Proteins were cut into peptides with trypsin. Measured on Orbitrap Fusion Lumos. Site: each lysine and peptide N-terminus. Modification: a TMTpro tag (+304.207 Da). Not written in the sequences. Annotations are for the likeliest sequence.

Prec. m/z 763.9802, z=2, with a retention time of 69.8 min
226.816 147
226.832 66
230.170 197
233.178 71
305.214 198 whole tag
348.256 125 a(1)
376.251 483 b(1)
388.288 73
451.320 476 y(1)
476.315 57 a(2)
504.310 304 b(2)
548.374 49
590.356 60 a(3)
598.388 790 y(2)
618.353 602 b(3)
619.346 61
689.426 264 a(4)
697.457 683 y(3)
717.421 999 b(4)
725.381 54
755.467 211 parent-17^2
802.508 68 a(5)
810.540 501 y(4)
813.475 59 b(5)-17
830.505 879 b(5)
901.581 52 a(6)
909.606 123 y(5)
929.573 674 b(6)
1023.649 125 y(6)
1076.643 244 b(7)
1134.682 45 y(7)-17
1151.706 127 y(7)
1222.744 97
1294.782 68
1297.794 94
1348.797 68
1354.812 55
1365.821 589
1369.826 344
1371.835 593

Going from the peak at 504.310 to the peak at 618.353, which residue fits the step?
Here the gap is 114.043, a match for asparagine (N) with its residue mass of 114.043.

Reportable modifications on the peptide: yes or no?
None.

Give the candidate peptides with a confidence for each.
AQNVIVFK
Probability correct: 99%

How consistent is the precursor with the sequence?
The calculated m/z is 763.9811, so the error is -1.2 ppm.

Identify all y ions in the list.
y1, y2, y3, y4, y5, y6 and y7.

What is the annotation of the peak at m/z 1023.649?
m/z 1023.649 is labelled y(6), which refers to the last 6 residues (NVIVFK), charge 1+.

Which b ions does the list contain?
b1, b2, b3, b4, b5, b6 and b7.